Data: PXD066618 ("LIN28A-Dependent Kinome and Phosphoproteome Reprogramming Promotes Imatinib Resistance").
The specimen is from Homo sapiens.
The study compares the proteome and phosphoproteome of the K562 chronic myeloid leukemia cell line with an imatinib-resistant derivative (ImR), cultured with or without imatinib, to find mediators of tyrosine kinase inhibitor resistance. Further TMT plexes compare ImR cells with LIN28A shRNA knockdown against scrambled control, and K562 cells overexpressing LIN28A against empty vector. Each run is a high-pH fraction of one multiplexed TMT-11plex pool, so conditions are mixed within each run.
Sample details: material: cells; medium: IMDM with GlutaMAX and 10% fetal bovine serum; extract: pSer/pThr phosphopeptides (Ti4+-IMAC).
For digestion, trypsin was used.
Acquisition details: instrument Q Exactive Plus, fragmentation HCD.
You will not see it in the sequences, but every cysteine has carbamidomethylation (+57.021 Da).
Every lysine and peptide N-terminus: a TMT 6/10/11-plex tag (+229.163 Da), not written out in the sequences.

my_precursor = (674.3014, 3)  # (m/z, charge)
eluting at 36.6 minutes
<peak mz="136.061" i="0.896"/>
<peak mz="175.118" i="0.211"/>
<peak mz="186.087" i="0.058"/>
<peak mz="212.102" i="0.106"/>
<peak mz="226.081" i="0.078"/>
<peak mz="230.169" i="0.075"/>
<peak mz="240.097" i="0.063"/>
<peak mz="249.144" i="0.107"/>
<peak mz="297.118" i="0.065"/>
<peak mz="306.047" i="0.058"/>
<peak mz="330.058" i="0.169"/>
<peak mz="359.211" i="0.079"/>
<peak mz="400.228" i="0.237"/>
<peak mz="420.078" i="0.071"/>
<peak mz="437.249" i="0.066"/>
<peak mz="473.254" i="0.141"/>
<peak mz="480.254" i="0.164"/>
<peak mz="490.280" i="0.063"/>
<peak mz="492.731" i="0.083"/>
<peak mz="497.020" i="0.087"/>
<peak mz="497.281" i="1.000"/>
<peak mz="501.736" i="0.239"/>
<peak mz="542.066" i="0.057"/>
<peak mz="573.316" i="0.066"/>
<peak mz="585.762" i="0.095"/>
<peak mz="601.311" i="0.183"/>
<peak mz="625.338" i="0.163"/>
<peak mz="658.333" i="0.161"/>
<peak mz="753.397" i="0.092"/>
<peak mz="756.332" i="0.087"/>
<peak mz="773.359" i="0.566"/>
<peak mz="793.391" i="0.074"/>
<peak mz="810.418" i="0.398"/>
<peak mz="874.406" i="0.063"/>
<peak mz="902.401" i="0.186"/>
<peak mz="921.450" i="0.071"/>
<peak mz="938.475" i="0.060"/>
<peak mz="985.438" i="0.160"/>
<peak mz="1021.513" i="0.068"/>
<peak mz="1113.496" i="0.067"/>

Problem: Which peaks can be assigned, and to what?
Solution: 175.118 = y1+ +R, 400.228 = y3+ +PQ, 497.281 = y4+ +P, 249.144 = y4++, 625.338 = y5+ +Q, 753.397 = y6+ +Q, 810.418 = y7+ +G, 938.475 = y8+ +Q, 359.211 = b1+ +E, 473.254 = b2+ +N, 601.311 = b3+ +Q, 658.333 = b4+ +G, 773.359 = b5+ +D, 902.401 = b6+ +E, 480.254 = y4-NH3+, 793.391 = y7-NH3+, 921.450 = y8-NH3+, 1021.513 = y9-H3PO4+, 756.332 = b5-NH3+, 985.438 = b7-H3PO4+, 1113.496 = b8-H3PO4+, 573.316 = a3+, 874.406 = a6+, 186.087 = internal QG, 230.169 = intact tag

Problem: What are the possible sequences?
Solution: ENQGDET(+79.97)QGQQPPQR
Assignment confidence: 99%

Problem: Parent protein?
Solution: Y-box-binding protein 1 (YBX1, P67809), residues 265 to 279.

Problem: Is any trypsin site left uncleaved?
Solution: No missed sites.

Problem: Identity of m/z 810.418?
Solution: You are looking at y7+ at m/z 810.418, which corresponds to the last 7 residues (GQQPPQR), charge 1+.